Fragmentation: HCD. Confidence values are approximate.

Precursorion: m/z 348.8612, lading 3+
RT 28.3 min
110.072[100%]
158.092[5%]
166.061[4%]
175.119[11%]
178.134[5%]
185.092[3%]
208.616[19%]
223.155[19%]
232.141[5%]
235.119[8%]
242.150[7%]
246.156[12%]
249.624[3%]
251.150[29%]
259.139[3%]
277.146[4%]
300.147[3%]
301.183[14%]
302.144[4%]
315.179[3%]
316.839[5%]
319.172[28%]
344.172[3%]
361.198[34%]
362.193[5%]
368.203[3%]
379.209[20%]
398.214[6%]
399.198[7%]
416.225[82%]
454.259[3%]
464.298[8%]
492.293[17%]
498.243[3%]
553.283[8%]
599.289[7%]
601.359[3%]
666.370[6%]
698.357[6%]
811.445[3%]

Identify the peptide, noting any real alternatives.
HLQLHPSGR
Probability correct: 99%
Next best: none close

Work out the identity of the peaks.
Imm-H 110.072
y1-NH3 158.092
y1 175.119
PS internal 185.092
y4^2 208.616
a2 223.155
y2 232.141
HP internal 235.119
LQ internal 242.150
b2 251.150
y5^2 277.146
y3-NH3 302.144
b5^2 315.179
y3 319.172
b3-H2O 361.198
b3 379.209
y4-H2O 398.214
y4-NH3 399.198
y4 416.225
y8^2 454.259
a4 464.298
b4 492.293
y5 553.283
y6 666.370

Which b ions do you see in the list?
b2, b3, b4 and b5.

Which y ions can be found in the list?
y1, y2, y3, y4, y5, y6 and y8.

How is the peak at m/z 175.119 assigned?
Identity of m/z 175.119: y1 - the last residue (R), charge 1+.